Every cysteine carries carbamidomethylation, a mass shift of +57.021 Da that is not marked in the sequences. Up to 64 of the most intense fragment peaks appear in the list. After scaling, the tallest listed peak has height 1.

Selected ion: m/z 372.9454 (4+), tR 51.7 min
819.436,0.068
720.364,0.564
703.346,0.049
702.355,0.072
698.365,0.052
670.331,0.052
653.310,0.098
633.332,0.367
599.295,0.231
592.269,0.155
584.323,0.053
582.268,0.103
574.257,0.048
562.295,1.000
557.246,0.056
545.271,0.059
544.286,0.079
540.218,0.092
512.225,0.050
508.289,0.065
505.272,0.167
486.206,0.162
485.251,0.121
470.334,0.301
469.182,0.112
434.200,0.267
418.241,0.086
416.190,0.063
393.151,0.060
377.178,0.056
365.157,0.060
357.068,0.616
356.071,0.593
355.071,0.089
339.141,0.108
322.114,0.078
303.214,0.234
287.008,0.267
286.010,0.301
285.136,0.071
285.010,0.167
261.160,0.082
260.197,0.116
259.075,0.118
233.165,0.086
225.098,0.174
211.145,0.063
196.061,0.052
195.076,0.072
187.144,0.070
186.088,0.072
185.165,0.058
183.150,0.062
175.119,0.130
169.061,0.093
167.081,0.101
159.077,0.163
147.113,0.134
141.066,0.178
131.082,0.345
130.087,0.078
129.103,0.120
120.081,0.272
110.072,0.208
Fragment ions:
mz,ion
110.072,imm(H)
120.081,imm(F)
129.103,y1-H2O
130.087,y1-NH3
147.113,y1
169.061,b2-NH3
186.088,b2
303.214,y2
339.141,int NSH
393.151,b4-NH3
416.190,int GSDR
418.241,y3
485.251,int SHFL
505.272,y4
540.218,b5-NH3
544.286,y5-H2O
545.271,y5-NH3
557.246,b5
562.295,y5
633.332,y6
653.310,b6-NH3
670.331,b6
702.355,y7-H2O
720.364,y7
819.436,y8
Call: ANSHFLVSAGSDRK
How sure: 0.99
Modified residues: none
Elemental formula: C63H101N21O21
Monoisotopic mass: 1487.7481 Da
Explained intensity: 43%
Bonds covered: 10 of 13
Protein: General transcription factor 3C polypeptide 2 (GTF3C2, Q8WUA4)
Protein's organism: Homo sapiens
Precursor neutral mass: 1487.752 Da

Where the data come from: Source organism: Homo sapiens. Experimental condition: strain: HEK293T; material: cells; method: Q Exactive, data-dependent MS/MS. Protease for the digest: trypsin. MS2 fragmentation method: HCD.